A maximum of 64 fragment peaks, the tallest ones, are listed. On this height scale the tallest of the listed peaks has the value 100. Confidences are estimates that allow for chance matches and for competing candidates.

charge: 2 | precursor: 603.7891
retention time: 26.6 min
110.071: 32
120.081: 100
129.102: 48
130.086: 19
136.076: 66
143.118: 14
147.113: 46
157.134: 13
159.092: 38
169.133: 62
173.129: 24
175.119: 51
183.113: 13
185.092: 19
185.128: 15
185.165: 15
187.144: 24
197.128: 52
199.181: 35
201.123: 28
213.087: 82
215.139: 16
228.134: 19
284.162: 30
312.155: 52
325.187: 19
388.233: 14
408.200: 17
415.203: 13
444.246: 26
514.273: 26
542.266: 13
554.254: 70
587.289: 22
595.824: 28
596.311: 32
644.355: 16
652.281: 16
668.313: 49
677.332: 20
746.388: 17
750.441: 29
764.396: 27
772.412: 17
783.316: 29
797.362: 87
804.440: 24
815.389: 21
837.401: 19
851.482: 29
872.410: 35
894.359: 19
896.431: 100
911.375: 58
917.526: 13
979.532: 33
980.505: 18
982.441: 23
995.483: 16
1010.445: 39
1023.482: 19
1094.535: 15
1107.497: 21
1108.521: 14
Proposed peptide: VPVQMMNMEK
Confidence: 99%
Modified residues: none
Chemical formula: C50H87N13O15S3
Theoretical neutral mass: 1205.5607 Da
Precursor mass error: +2.5 ppm
Share of listed intensity explained: 25%
Bonds covered: 6 of 9
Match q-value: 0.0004
Precursor neutral mass: 1205.564 Da
Order not shown by the fragments: M6-E9
Peaks accounted for: y1-H2O = 129.102; y1-NH3 = 130.086; y1 = 147.113; a2 = 169.133; b2 = 197.128; internal PVQ = 325.187; y9++ = 554.254; y5 = 652.281; y6 = 783.316; y7-NH3 = 894.359; y7 = 911.375; y8 = 1010.445; y9 = 1107.497

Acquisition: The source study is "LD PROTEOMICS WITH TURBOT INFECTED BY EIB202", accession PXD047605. The origin of the sample is Scophthalmus maximus. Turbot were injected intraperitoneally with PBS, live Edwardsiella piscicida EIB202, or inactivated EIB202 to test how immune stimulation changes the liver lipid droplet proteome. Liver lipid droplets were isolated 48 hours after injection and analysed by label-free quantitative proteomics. Experimental condition: material: liver lipid droplets; time: 48 hours post-injection; treatment: PBS injection (control). The protease used was trypsin. Precursors were fragmented using HCD; instrument: Q Exactive HF.